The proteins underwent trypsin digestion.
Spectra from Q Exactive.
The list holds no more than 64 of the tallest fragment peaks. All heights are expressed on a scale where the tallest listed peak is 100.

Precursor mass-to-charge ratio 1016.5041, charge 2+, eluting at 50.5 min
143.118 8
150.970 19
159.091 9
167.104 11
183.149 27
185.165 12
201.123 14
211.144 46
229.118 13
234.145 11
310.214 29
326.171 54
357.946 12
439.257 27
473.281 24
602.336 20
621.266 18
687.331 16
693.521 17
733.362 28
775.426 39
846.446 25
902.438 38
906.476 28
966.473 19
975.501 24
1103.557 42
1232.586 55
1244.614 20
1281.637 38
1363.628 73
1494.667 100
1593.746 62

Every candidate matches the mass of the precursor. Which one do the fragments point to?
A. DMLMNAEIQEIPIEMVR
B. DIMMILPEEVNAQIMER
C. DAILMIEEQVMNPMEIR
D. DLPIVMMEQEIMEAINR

Answer: D
Match counts for b and y ions: 0 for A, 2 for B, 0 for C and 14 for D.

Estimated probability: 99%
Peak assignments: int LP-CO = 183.15; a2+ = 201.12; int LP = 211.14; b2+ = 229.12; int PIV = 310.21; b3+ = 326.17; b4+ = 439.26; y4+ = 473.28; y5+ = 602.34; y6+ = 733.36; y7+ = 846.45; y15++ = 902.44; y8+ = 975.50; y9+ = 1103.56; y10+ = 1232.59; b11-H2O+ = 1281.64; y11+ = 1363.63; y12+ = 1494.67; y13+ = 1593.75